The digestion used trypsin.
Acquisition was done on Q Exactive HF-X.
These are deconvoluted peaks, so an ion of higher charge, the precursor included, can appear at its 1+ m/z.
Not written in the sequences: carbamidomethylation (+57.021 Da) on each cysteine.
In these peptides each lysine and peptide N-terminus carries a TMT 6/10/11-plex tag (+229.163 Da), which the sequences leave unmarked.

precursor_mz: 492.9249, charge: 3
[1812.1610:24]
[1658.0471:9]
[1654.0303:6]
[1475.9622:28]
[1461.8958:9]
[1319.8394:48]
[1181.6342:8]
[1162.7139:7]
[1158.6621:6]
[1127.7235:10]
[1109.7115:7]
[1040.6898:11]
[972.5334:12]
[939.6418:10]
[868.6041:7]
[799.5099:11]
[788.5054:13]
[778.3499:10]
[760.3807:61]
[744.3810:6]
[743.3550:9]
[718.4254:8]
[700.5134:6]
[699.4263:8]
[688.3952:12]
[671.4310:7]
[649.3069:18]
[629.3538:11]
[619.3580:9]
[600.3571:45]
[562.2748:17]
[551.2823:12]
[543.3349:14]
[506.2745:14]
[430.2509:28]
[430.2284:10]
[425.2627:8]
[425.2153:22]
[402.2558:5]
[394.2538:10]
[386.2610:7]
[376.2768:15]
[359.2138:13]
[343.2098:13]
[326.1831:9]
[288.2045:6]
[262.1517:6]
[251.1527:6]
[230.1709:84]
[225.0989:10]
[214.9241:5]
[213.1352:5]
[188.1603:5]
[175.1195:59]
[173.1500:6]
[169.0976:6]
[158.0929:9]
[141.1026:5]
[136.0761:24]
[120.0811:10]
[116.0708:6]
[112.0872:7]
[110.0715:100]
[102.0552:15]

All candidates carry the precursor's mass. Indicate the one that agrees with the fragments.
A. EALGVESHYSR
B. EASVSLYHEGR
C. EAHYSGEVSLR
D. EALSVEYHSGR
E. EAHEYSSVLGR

Answer: A

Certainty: firm
Labelled peaks:
| m/z | ion |
|---|---|
| 102.0552 | immonium E |
| 110.0715 | immonium H |
| 112.0872 | immonium R-NH3 |
| 136.0761 | immonium Y |
| 158.0929 | y1-NH3+ |
| 175.1195 | y1+ |
| 230.1709 | whole tag |
| 262.1517 | y2+ |
| 359.2138 | b1+ |
| 402.2558 | a2+ |
| 425.2153 | y3+ |
| 430.2509 | b2+ |
| 543.3349 | b3+ |
| 562.2748 | y4+ |
| 600.3571 | b4+ |
| 649.3069 | y5+ |
| 671.4310 | a5+ |
| 699.4263 | b5+ |
| 778.3499 | y6+ |